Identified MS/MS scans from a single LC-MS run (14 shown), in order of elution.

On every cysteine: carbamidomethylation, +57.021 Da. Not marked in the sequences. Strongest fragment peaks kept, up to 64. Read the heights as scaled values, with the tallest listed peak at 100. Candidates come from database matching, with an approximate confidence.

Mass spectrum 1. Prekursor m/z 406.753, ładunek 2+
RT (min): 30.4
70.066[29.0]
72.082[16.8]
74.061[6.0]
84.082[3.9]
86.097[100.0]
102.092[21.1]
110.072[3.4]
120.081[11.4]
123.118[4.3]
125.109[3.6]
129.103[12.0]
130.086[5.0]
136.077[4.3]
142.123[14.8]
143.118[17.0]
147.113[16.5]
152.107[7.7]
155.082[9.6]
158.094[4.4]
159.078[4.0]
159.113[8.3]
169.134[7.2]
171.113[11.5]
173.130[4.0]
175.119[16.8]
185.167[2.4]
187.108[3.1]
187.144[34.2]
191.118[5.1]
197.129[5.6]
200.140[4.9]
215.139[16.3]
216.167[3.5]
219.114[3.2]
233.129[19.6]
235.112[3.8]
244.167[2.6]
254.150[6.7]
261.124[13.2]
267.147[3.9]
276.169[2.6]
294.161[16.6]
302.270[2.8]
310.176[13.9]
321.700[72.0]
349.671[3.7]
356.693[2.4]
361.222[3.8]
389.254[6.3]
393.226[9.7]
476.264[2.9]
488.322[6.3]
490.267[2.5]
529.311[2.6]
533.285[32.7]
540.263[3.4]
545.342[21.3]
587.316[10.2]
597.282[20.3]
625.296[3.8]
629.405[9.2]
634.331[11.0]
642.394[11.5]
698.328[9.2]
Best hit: VAPGVITR [firm]
Peaks accounted for:
175.119  y1 +R
276.169  y2 +T
389.254  y3 +I
488.322  y4 +V
545.342  y5 +G
642.394  y6 +P
321.700  y6 2+
171.113  b2 +VA
158.094  y1-NH3
143.118  a2
155.082  int(PG)
187.144  int(IT-CO)
197.129  int(IT-H2O)
215.139  int(IT)
254.150  int(PGV)
70.066  imm(P)
72.082  imm(V)
74.061  imm(T)
86.097  imm(L/I)

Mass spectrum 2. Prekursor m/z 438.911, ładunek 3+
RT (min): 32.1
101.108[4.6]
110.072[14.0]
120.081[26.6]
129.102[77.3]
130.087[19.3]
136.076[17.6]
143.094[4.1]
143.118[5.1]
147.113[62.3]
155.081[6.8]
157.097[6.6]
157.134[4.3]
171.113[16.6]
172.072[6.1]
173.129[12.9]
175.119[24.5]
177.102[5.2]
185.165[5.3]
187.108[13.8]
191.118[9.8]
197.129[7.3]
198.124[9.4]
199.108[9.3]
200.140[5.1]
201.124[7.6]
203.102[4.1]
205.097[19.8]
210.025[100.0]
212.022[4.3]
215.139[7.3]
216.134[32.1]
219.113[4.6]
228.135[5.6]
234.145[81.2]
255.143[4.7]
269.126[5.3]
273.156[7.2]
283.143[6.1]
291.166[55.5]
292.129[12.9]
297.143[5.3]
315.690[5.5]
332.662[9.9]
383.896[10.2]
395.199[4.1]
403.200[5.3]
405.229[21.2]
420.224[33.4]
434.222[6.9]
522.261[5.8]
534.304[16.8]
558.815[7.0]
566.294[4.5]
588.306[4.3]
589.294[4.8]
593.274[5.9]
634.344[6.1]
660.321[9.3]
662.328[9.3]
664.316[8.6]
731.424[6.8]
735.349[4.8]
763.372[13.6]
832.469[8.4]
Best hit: TPGNITAIRPM[+15.9949]K [good]
Peaks accounted for:
147.113  y1 +K
731.424  y6
832.469  y7 +T
558.815  y10 2+ +GNI
405.229  y11 3+ +P
199.108  b2 +TP
129.102  y1-H2O
130.087  y1-NH3
566.294  b6-H2O
171.113  a2
228.135  a3
101.108  imm(K)

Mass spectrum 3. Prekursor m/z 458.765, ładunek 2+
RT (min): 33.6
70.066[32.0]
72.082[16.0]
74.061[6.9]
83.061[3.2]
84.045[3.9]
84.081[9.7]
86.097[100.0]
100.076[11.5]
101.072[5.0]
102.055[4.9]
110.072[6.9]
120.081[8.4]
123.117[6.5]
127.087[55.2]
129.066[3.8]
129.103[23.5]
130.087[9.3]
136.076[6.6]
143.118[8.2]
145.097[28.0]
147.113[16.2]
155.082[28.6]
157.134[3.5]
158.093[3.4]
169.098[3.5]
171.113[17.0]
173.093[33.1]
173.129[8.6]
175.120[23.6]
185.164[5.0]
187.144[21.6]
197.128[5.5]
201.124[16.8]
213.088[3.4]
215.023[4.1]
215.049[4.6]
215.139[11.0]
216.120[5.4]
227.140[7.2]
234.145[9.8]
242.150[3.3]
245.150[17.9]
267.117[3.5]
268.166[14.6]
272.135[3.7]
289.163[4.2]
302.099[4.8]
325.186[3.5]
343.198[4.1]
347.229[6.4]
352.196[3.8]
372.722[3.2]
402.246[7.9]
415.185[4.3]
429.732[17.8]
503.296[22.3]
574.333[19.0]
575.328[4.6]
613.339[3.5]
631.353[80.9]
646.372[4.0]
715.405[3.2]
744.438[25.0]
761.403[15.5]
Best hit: ATLGATLNR [firm]
Peaks accounted for:
175.120  y1 +R
289.163  y2 +N
402.246  y3 +L
503.296  y4 +T
574.333  y5 +A
631.353  y6 +G
744.438  y7 +L
372.722  y7 2+
173.093  b2 +AT
343.198  b4 +LG
158.093  y1-NH3
272.135  y2-NH3
613.339  y6-H2O
155.082  b2-H2O
268.166  b3-H2O
325.186  b4-H2O
145.097  a2
101.072  int(GA-CO)
129.066  int(GA)
143.118  int(LG-CO)
171.113  int(LG)
187.144  int(TL-CO)
197.128  int(TL-H2O)
215.139  int(TL)
242.150  int(LGA)
74.061  imm(T)
86.097  imm(L/I)

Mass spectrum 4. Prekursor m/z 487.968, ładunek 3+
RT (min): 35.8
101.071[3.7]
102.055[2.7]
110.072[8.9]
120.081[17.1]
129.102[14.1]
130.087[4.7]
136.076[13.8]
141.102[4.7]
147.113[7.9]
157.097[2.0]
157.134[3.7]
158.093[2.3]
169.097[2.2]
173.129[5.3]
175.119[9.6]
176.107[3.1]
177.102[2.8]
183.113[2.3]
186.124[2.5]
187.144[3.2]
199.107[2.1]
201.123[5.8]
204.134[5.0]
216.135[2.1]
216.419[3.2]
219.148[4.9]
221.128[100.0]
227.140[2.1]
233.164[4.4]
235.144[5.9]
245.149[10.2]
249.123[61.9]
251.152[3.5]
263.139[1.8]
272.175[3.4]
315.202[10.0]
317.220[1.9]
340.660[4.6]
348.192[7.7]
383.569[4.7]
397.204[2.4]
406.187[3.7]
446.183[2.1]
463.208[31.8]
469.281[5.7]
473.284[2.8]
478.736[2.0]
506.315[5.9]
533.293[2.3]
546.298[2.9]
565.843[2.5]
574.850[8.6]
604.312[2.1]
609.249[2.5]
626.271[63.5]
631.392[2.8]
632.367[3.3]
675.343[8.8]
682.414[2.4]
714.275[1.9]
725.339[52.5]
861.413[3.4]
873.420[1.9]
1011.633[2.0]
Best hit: VTIHTARPGVIIGK [good]
Peaks accounted for:
147.113  y1 +K
204.134  y2 +G
317.220  y3 +I
1011.633  y10
506.315  y10 2+
574.850  y11 2+ +H
383.569  y11 3+
631.392  y12 2+ +I
201.123  b2 +VT
129.102  y1-H2O
130.087  y1-NH3
186.124  y2-H2O
565.843  y11-H2O 2+
183.113  b2-H2O
173.129  a2
110.072  imm(H)

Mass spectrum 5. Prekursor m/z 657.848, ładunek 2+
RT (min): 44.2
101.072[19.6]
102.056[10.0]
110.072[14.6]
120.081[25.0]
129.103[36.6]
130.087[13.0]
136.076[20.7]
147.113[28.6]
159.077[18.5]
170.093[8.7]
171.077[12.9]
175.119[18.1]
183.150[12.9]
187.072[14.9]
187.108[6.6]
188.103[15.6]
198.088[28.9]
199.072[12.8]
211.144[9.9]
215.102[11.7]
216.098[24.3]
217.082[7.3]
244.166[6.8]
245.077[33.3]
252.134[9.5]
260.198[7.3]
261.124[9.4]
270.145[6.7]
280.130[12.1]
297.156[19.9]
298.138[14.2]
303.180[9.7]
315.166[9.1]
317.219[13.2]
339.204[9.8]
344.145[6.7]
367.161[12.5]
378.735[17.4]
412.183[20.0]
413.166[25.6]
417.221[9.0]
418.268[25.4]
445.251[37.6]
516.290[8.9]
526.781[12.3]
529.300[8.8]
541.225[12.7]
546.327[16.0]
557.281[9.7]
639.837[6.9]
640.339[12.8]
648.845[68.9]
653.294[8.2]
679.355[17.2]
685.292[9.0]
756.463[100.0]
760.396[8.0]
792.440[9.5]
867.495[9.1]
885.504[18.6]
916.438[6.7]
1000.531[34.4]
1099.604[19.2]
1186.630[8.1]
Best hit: QSVDEPIQTGLK [firm]
Peaks accounted for:
147.113  y1 +K
260.198  y2 +L
317.219  y3 +G
418.268  y4 +T
546.327  y5 +Q
756.463  y7 +PI
378.735  y7 2+
885.504  y8 +E
1000.531  y9 +D
1099.604  y10 +V
1186.630  y11 +S
216.098  b2 +QS
315.166  b3 +V
129.103  y1-H2O
130.087  y1-NH3
529.300  y5-NH3
867.495  y8-H2O
198.088  b2-H2O
199.072  b2-NH3
297.156  b3-H2O
298.138  b3-NH3
412.183  b4-H2O
413.166  b4-NH3
541.225  b5-H2O
101.072  a1
188.103  a2
648.845  parent-H2O 2+
159.077  int(TG)
183.150  int(PI-CO)
187.108  int(SV)
211.144  int(PI)
215.102  int(VD)
217.082  int(DE-CO)
245.077  int(DE)
339.204  int(PIQ)
344.145  int(VDE)
102.056  imm(E)

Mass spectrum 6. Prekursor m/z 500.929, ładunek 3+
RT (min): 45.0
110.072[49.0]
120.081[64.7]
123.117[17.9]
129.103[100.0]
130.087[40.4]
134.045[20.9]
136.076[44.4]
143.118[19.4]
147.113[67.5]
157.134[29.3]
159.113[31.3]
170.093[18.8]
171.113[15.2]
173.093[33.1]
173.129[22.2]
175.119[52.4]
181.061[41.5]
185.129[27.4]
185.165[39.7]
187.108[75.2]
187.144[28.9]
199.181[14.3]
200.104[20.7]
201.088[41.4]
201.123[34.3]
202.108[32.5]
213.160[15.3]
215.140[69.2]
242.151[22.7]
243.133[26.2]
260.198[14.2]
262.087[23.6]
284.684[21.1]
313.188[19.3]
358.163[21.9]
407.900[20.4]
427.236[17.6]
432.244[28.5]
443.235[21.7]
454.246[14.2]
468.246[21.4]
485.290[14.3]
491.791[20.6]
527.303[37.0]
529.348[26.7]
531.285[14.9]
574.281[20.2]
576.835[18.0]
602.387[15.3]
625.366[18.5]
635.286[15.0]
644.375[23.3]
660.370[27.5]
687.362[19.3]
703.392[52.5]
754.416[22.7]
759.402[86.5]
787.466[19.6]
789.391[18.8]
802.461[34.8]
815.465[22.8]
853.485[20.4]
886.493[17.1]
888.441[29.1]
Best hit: NM[+15.9949]SVSLVEHEVIK [firm]
Peaks accounted for:
147.113  y1 +K
260.198  y2 +I
625.366  y5 +HEV
313.188  y5 2+
754.416  y6 +E
853.485  y7 +V
527.303  y9 2+ +SL
576.835  y10 2+ +V
262.087  b2 +NM[+15.9949]
129.103  y1-H2O
130.087  y1-NH3
110.072  imm(H)

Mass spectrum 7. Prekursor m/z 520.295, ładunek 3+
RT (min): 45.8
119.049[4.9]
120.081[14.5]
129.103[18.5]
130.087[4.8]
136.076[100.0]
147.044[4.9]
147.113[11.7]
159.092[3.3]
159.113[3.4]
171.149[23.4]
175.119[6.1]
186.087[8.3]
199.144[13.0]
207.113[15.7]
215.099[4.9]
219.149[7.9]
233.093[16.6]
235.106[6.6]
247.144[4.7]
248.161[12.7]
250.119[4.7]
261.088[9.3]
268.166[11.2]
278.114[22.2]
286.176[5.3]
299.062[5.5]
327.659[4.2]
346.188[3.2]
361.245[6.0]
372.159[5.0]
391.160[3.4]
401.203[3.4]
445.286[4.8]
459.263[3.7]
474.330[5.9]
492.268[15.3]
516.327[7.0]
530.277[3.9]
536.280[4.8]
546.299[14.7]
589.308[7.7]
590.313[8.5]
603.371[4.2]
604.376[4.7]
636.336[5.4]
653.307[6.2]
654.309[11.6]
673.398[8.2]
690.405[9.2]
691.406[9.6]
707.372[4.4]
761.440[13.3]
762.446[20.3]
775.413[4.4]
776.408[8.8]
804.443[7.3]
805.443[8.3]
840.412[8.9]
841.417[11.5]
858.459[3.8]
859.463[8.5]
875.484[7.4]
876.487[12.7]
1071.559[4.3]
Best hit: VFIKPGSGNISINGR [good]
Peaks accounted for:
175.119  y1 +R
346.188  y3 +NG
459.263  y4 +I
546.299  y5 +S
1071.559  y11
536.280  y11 2+
247.144  b2 +VF
219.149  a2
120.081  imm(F)
Probable second peptide in the scan: YNASELLTK, 2+, precursor 519.78. Ions: y1 147.113, y2 248.161, b2 278.114, y3 361.245, y4 474.330, y5 603.371, y6 690.405, y7 761.440, y8 875.484

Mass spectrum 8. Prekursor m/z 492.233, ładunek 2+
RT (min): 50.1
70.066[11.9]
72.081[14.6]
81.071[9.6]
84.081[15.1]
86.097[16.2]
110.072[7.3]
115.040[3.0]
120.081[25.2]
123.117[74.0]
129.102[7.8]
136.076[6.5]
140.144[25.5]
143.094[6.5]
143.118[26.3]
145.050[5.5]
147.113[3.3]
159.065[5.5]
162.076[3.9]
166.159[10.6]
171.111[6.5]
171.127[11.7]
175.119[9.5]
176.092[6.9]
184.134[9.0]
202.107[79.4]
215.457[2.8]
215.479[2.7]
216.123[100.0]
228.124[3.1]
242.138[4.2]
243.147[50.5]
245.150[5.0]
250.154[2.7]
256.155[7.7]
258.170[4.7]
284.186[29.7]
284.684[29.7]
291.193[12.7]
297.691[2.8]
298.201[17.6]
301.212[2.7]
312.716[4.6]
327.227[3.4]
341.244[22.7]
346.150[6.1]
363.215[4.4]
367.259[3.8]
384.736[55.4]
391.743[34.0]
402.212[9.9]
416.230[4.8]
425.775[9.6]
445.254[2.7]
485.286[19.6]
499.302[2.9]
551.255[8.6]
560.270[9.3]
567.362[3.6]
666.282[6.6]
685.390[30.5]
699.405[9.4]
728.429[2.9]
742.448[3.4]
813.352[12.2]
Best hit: AVFDNFDR [good]
Peaks accounted for:
175.119  y1 +R
551.255  y4 +NFD
666.282  y5 +D
813.352  y6 +F
171.111  b2 +AV
143.118  a2
72.081  imm(V)
120.081  imm(F)

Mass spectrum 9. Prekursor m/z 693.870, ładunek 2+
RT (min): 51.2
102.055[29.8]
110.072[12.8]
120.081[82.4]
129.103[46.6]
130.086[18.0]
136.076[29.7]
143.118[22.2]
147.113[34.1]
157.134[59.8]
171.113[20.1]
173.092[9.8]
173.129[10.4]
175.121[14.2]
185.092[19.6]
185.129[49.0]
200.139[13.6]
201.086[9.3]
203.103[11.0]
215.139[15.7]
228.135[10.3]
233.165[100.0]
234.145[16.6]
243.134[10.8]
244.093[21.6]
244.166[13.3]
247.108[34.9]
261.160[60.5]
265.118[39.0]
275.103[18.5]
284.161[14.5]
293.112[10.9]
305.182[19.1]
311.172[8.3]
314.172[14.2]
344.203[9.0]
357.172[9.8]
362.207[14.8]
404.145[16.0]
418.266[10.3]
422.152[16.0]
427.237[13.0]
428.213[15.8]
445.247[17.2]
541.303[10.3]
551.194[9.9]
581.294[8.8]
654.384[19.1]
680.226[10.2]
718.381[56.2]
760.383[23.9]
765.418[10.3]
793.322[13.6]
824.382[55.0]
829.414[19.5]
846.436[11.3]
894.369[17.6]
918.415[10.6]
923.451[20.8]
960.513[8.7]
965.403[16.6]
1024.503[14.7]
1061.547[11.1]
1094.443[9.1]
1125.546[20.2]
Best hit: ALENIQPM[+15.9949]VEVK [firm]
Peaks accounted for:
147.113  y1 +K
718.381  y6
846.436  y7 +Q
185.129  b2 +AL
314.172  b3 +E
428.213  b4 +N
541.303  b5 +I
129.103  y1-H2O
130.086  y1-NH3
654.384  y6-CH4SO
829.414  y7-NH3
157.134  a2
102.055  imm(E)
Probable second peptide in the scan: FLTTVGSM[+15.9949]DIASK, 2+, precursor 693.35. Ions: y2 234.145, b2 261.160, y3 305.182, b3 362.207, y4 418.266, y8 824.382, y9 923.451, y10 1024.503, y11 1125.546

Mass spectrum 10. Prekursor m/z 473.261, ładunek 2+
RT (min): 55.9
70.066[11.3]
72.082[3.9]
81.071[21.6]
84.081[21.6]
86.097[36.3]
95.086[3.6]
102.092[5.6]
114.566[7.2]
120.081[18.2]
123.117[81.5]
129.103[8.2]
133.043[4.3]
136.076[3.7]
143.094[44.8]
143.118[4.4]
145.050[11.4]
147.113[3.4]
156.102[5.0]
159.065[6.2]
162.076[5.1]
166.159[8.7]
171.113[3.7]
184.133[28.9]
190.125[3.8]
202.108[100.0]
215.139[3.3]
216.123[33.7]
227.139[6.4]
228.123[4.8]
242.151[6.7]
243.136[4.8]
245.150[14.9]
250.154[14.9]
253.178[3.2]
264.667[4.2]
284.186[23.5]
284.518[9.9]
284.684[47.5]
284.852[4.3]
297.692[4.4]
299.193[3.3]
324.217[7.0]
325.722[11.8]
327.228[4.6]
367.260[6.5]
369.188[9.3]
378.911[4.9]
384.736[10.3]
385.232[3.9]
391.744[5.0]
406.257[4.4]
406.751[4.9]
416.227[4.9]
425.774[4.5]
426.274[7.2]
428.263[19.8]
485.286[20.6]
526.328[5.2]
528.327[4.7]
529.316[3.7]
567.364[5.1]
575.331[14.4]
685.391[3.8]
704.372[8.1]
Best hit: LGAEWLTR [good]
Peaks accounted for:
575.331  y4
704.372  y5 +E
171.113  b2 +LG
242.151  b3 +A
143.118  a2
86.097  imm(L/I)

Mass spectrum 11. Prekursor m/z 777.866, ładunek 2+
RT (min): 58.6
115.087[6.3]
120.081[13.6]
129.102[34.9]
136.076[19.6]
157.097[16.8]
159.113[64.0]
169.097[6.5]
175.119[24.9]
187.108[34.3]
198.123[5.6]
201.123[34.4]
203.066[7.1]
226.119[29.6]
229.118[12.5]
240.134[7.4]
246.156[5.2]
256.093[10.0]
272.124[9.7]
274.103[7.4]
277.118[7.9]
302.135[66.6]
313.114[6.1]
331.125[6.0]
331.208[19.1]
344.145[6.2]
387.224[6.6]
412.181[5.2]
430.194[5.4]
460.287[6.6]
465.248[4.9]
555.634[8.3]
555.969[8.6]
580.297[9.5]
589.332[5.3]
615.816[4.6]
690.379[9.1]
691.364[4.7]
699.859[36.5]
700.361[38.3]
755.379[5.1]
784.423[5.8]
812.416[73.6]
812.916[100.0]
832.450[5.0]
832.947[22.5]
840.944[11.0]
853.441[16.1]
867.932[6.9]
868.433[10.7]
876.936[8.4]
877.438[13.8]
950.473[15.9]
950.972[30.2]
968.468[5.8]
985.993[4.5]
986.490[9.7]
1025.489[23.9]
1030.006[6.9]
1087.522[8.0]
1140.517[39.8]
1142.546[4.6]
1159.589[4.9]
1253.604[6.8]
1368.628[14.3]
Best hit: SVDIDGDYTETLAR [firm]
Peaks accounted for:
175.119  y1 +R
246.156  y2 +A
460.287  y4 +TL
589.332  y5 +E
690.379  y6 +T
853.441  y7 +Y
968.468  y8 +D
1025.489  y9 +G
1140.517  y10 +D
1253.604  y11 +I
1368.628  y12 +D
187.108  b2 +SV
302.135  b3 +D
169.097  b2-H2O
159.113  a2
344.145  int(DID)
136.076  imm(Y)

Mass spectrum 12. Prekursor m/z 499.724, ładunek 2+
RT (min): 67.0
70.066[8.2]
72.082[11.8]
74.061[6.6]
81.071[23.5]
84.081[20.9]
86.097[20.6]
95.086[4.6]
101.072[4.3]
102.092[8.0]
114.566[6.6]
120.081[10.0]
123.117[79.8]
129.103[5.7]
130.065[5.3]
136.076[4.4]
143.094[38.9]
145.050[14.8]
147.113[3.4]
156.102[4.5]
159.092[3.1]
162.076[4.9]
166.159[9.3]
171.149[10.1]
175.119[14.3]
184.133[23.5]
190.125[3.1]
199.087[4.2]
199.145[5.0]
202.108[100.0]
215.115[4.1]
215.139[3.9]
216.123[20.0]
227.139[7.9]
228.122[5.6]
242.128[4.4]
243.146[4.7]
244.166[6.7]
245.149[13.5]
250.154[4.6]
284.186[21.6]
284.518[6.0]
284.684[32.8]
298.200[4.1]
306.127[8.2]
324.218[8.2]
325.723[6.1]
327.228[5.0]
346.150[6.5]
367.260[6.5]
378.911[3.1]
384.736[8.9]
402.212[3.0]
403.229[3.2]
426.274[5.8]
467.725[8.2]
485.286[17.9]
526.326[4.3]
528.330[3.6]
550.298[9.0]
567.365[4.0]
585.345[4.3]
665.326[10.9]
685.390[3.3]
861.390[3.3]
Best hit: M[+15.9949]WDFLDR [good]
Peaks accounted for:
175.119  y1 +R
403.229  y3 +LD
550.298  y4 +F
665.326  y5 +D
306.127  a2
467.725  parent-CH4SO 2+
86.097  imm(L/I)
120.081  imm(F)
159.092  imm(W)

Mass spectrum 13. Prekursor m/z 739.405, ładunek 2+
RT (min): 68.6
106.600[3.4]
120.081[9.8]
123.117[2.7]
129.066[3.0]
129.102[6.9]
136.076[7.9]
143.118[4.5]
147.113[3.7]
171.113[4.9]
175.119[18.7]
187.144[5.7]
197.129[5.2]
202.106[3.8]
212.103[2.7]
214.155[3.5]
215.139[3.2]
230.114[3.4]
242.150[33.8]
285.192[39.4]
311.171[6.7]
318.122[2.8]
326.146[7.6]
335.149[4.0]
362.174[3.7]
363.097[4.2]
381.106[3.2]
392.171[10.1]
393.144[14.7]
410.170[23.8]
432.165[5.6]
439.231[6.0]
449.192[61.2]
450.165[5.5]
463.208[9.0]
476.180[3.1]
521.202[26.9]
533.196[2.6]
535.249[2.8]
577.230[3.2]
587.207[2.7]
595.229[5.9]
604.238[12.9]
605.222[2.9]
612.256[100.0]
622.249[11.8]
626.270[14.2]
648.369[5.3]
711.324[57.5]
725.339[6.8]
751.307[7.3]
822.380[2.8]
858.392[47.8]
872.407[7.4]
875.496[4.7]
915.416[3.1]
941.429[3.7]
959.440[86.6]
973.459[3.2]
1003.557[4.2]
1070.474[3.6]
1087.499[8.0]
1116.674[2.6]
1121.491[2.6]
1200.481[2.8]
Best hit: TLM[+15.9949]LQNIATSITR [good]
Peaks accounted for:
175.119  y1 +R
648.369  y6
875.496  y8 +NI
1003.557  y9 +Q
215.139  b2 +TL
362.174  b3 +M[+15.9949]
197.129  b2-H2O
187.144  a2

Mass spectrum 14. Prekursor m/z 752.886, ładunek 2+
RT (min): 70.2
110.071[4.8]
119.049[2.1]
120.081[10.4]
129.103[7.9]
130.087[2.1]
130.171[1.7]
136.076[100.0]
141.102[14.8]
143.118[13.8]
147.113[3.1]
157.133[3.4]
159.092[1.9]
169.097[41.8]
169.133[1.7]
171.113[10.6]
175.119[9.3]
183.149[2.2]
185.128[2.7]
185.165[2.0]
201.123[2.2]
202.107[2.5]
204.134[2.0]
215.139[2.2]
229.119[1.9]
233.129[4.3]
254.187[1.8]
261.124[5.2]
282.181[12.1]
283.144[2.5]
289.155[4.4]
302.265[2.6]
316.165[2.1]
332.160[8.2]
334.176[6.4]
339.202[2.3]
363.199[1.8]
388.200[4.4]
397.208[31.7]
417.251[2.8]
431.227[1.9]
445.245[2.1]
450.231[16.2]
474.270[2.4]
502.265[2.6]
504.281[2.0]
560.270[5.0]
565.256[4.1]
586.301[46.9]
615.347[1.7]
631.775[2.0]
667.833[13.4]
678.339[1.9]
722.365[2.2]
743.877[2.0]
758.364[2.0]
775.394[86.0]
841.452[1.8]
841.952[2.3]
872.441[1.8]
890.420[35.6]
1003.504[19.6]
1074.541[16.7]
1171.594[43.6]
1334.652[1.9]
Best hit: GIYPAIDPLDSTSR [firm]
Peaks accounted for:
175.119  y1 +R
363.199  y3 +TS
450.231  y4 +S
565.256  y5 +D
678.339  y6 +L
775.394  y7 +P
388.200  y7 2+
890.420  y8 +D
1003.504  y9 +I
1074.541  y10 +A
1171.594  y11 +P
586.301  y11 2+
1334.652  y12 +Y
667.833  y12 2+
171.113  b2 +GI
334.176  b3 +Y
431.227  b4 +P
502.265  b5 +A
615.347  b6 +I
758.364  y7-NH3
316.165  b3-H2O
143.118  a2
474.270  a5
743.877  parent-H2O 2+
141.102  int(PA-CO)
157.133  int(AI-CO)
169.097  int(PA)
185.128  int(AI)
201.123  int(ID-CO)
229.119  int(ID)
233.129  int(YP-CO)
261.124  int(YP)
282.181  int(PAI)
332.160  int(YPA)
397.208  int(PAID)
445.245  int(IYPA)
136.076  imm(Y)

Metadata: Protease used: trypsin. Spectra were recorded on Q Exactive HF-X using HCD fragmentation.